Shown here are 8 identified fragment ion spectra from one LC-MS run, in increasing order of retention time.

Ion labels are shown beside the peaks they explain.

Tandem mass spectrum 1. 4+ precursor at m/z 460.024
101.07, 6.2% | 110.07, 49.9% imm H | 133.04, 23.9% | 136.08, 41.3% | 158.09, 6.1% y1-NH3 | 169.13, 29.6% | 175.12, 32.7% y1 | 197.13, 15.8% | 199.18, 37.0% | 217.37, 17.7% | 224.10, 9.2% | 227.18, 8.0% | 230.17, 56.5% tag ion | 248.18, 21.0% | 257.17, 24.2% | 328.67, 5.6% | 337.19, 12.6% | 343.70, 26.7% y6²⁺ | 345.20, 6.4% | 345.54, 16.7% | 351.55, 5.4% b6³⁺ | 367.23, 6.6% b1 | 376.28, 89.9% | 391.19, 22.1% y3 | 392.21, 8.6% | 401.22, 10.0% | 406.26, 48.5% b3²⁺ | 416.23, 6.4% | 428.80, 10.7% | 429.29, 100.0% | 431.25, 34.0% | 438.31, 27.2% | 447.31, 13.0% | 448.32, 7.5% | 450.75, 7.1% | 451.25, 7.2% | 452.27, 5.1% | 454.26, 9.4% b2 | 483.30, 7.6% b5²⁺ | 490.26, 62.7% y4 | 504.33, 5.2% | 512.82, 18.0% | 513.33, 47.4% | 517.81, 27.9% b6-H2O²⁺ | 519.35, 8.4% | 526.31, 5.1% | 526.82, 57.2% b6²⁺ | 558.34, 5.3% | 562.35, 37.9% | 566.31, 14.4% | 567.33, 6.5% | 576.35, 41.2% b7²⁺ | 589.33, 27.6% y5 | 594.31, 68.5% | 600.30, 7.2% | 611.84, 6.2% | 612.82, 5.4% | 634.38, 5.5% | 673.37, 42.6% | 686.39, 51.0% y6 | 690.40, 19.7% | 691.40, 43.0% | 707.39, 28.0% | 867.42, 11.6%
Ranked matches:
- [+229.1629]-HSK[+229.1629]PGSVPVVSER | 0.99
Likely also present: [+229.1629]-SNYIC[+57.0215]HK[+229.1629] (3+, m/z 460.59): 376.28 -> y1, 431.25 -> b2, 513.33 -> y2, 594.31 -> b3, 673.37 -> y3, 707.39 -> b4, 867.42 -> b5

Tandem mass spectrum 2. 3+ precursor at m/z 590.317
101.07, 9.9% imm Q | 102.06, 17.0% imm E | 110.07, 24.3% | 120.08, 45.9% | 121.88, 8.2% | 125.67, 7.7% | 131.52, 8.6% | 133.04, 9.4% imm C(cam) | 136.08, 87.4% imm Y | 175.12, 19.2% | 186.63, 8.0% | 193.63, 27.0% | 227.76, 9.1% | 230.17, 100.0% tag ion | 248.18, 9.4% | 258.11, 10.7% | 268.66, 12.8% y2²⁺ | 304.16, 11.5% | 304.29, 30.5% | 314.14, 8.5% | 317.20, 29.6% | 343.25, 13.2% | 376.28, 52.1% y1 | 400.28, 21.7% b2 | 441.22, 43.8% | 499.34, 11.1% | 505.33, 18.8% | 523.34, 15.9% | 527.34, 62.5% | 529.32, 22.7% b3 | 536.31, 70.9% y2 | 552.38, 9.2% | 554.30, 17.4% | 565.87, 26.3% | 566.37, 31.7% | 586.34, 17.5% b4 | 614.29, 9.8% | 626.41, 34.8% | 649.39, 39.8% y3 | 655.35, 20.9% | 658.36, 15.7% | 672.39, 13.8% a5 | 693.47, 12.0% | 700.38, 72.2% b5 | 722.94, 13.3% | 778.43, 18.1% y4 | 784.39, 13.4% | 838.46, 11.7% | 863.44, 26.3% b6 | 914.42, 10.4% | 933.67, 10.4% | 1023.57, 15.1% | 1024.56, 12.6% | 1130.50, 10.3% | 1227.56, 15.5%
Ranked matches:
- [+229.1629]-GIEGNYQELC[+57.0215]K[+229.1629] | 0.99
Likely also present: [+229.1629]-SPIVFK[+229.1629]PTDEETIHER (4+, m/z 589.83): 175.12 -> y1, 304.16 -> y2, 441.22 -> y3, 527.34 -> b3, 626.41 -> b4, 655.35 -> y5

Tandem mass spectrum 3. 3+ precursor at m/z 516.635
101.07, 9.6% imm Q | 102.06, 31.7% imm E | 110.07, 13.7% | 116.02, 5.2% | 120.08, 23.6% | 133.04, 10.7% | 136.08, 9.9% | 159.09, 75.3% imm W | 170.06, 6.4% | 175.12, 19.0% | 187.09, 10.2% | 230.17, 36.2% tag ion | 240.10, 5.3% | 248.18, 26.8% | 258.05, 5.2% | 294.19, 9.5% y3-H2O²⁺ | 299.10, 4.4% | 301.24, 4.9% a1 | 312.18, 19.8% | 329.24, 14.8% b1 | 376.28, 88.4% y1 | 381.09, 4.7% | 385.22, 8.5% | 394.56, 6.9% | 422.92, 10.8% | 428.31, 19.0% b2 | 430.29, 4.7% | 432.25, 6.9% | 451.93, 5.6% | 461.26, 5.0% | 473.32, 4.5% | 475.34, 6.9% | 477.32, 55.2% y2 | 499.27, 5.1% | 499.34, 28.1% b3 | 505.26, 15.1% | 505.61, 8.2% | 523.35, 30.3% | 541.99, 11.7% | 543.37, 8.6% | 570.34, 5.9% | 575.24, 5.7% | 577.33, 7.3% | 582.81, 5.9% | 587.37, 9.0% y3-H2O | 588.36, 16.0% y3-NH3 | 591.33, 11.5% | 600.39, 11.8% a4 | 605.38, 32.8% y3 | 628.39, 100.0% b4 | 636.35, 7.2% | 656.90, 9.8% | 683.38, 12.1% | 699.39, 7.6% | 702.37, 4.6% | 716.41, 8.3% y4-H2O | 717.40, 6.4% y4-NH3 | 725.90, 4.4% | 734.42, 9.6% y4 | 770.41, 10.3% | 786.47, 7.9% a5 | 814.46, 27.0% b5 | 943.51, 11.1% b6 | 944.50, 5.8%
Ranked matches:
- [+229.1629]-VVAEWEQTK[+229.1629] | 0.99

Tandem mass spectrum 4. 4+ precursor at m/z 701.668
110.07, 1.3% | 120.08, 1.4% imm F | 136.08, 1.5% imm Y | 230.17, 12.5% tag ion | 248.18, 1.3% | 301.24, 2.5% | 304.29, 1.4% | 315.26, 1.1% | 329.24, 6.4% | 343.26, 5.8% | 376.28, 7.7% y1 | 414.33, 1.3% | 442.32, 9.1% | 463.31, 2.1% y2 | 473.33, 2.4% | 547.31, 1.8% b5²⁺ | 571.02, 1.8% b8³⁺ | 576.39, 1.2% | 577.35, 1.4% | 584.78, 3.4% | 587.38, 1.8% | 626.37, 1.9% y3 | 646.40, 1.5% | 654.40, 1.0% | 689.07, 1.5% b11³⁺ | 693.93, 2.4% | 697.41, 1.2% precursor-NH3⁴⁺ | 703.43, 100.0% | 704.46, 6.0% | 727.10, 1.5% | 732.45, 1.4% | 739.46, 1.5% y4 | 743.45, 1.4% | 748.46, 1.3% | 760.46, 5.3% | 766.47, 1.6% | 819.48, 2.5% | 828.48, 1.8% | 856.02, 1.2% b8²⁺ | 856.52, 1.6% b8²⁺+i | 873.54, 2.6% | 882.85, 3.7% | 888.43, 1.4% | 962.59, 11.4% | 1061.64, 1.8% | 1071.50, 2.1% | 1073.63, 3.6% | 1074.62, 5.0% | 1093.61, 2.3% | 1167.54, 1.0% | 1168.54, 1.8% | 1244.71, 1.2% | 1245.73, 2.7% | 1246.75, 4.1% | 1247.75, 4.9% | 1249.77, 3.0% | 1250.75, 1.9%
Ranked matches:
- [+229.1629]-K[+229.1629]FTEELFK[+229.1629]PQELYSK[+229.1629] | 0.90

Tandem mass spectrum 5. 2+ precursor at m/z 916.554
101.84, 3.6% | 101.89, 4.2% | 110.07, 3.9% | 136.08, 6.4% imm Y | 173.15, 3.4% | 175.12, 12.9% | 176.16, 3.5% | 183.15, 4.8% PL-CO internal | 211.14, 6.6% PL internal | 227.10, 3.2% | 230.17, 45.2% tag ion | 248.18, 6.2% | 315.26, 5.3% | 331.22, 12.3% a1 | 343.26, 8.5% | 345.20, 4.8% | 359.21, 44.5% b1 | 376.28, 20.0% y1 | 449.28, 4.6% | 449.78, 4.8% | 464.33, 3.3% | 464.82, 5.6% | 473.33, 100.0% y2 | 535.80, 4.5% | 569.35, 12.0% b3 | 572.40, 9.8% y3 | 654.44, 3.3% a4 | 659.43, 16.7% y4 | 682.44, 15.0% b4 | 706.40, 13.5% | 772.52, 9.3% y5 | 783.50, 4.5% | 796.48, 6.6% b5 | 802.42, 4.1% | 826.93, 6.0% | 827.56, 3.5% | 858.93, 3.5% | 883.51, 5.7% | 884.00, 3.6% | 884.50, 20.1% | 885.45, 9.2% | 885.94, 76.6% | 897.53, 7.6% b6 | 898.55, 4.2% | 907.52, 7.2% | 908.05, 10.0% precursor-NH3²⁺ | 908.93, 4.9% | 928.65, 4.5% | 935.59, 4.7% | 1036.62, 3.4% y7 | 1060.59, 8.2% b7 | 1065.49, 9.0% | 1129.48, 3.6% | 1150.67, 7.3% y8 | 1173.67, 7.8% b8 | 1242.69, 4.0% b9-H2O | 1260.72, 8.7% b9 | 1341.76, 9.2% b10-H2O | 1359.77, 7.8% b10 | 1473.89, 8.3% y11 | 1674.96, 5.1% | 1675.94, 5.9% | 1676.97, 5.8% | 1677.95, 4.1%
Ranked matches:
- [+229.1629]-EPLINTYISVPK[+229.1629] | 0.99

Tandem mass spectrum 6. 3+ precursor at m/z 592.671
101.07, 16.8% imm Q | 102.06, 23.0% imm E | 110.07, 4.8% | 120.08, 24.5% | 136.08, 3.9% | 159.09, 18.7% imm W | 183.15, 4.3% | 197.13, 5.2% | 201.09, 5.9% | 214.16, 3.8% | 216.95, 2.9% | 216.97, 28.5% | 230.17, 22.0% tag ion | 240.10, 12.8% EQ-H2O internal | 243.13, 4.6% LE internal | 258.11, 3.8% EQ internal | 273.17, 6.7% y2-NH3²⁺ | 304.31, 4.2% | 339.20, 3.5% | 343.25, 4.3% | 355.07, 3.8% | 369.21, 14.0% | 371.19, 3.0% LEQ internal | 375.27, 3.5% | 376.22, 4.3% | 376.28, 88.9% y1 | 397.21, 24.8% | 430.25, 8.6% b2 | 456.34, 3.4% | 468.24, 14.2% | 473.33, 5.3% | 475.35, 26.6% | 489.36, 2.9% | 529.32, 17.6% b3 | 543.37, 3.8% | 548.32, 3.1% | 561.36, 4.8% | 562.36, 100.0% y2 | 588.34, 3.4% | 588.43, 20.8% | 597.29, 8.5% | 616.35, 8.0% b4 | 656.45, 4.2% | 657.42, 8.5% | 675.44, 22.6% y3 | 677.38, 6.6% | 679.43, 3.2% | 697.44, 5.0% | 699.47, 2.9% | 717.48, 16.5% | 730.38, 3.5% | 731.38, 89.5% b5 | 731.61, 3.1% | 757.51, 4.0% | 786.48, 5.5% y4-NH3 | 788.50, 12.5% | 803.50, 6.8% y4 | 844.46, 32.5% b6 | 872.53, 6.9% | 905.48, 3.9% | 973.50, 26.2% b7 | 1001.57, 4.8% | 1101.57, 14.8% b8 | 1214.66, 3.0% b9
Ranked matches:
- [+229.1629]-EAVSDLEQLWK[+229.1629] | 0.99

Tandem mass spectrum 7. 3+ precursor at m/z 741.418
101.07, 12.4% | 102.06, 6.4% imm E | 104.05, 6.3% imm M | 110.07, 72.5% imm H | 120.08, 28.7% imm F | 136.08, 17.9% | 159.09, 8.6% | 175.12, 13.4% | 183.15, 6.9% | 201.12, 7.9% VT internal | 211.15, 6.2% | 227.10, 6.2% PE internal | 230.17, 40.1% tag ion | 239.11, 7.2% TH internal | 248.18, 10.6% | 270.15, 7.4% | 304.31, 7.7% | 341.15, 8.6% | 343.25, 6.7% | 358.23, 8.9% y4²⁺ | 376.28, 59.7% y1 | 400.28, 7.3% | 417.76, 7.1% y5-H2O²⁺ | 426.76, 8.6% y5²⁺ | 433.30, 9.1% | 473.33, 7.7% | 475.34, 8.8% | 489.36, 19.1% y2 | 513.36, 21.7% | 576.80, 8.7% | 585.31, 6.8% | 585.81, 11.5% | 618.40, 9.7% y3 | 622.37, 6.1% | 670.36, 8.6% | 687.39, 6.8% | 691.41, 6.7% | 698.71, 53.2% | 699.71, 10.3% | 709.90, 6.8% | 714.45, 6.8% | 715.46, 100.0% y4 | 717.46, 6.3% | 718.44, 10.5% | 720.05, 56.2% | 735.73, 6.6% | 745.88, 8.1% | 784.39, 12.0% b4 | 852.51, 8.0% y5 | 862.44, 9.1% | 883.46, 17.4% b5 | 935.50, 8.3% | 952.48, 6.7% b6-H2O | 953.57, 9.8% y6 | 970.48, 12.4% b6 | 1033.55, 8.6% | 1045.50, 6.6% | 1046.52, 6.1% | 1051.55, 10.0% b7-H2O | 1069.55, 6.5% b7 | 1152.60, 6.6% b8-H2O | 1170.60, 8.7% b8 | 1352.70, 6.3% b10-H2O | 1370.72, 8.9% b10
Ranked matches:
- [+229.1629]-FMEFVSVTVTHPELK[+229.1629] | 0.99

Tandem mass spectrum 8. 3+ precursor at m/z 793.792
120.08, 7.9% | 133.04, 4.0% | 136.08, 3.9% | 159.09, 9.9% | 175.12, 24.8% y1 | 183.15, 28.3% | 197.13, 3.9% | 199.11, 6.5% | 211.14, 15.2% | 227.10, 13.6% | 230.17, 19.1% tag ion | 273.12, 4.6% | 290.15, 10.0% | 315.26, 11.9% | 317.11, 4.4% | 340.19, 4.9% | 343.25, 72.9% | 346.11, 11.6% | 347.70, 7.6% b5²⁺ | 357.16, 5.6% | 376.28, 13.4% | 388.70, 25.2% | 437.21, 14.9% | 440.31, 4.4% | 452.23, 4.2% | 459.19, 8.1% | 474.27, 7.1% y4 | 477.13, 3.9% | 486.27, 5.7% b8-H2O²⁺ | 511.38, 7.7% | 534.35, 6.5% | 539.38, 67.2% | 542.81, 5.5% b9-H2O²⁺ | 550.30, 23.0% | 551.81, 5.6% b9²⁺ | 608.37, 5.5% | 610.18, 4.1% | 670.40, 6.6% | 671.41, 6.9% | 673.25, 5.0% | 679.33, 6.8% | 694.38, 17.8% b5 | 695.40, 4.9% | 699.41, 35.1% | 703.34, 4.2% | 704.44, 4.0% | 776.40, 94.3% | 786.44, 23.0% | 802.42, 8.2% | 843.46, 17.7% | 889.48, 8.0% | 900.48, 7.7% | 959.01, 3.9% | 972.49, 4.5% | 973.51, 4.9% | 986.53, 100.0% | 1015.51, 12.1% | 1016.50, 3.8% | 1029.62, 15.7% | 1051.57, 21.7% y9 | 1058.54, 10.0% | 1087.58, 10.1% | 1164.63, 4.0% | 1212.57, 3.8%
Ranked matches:
- [+229.1629]-AAHANPPTLLLPVIHMLEGR | 0.90

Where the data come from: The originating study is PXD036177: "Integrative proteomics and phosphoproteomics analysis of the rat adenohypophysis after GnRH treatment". Origin (species): Rattus norvegicus. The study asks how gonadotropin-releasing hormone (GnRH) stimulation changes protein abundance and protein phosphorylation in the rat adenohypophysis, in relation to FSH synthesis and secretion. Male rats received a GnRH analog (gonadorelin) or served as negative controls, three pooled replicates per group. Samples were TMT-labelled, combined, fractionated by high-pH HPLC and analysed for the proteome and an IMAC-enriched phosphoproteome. Cleaved with trypsin. Spectra from Q Exactive HF, fragmentation method HCD.